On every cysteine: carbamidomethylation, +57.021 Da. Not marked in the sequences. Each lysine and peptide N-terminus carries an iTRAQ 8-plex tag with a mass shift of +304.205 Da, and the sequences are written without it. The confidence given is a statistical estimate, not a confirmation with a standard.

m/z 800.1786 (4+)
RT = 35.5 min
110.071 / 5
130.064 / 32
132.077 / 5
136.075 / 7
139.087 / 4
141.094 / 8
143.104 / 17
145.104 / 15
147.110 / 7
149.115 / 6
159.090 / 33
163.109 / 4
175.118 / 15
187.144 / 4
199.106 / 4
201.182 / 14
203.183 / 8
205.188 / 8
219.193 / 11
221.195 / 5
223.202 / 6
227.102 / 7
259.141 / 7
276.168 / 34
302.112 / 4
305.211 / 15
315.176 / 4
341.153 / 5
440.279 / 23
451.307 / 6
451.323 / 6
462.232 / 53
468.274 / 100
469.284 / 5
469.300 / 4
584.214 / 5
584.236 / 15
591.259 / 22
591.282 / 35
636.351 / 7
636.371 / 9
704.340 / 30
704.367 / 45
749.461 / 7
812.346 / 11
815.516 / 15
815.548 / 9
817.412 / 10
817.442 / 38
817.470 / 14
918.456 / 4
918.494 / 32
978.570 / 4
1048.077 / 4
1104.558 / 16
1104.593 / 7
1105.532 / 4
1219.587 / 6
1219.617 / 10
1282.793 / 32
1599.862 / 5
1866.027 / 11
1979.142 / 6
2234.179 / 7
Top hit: YPALTKPENQDIDWTLLEGETR
P(correct): 0.99
Mods: only the fixed ones; Formula: C129[13C]14H225N35[15N]2O45; Precursor mass error: -0.4 ppm; Explained intensity: 61%; Source protein: Plastin-3 (PLS3, A0ABI7VY50); Observed mass: 3196.685 Da
Fragment matches: b1 468.274, y4 462.232, y6 704.367, y7 817.442, y5 591.282, y2 276.168, imm W 159.090, b6 1282.793, y8 918.494, a1 440.279, y9 1104.558, y1 175.118, whole tag 305.211, internal-PENQD 584.236, b11 1866.027, b3 636.371, imm Y 136.075, y2-NH3 259.141, internal-PE 227.102, b4 749.461, y10 1219.587, b12 1979.142, internal-DW 302.112, internal-PE-CO 199.106

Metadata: In terms of species, the sample is from Felis catus. Experimental condition: time: 7 days post-infection. The proteins underwent trypsin digestion. MS used: TripleTOF 5600.